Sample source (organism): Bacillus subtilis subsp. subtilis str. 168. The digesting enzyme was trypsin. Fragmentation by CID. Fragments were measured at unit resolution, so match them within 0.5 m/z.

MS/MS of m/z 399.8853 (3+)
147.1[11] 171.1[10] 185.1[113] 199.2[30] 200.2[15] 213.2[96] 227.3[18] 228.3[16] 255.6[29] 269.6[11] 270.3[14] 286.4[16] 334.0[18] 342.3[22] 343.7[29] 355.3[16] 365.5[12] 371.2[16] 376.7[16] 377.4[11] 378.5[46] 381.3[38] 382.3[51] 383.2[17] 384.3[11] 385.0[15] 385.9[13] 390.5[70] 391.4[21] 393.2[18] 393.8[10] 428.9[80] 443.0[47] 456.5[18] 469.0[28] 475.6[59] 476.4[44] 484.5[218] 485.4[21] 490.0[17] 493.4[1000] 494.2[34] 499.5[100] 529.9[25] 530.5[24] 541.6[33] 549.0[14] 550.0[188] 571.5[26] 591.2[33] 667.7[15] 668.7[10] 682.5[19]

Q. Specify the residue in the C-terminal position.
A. Residue: histidine (H).

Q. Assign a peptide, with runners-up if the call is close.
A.
* VLEAVSRVMGH, probability 99%

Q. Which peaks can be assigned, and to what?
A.
- 493.4: y9++ or b9++
- 484.5: b9-H2O++ or y9-H2O++
- 550.0: y10++
- 185.1: a2
- 213.2: y2 or b2
- 428.9: y8++
- 378.5: b7++
- 343.7: y6++
- 342.3: b3

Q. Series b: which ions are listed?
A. b3 and b7.

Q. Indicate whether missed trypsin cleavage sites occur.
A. Missed sites: 1, after R7.

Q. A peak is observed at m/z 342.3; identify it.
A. The ion observed at m/z 342.3 is b3. It represents the first 3 residues (VLE), charge 1+.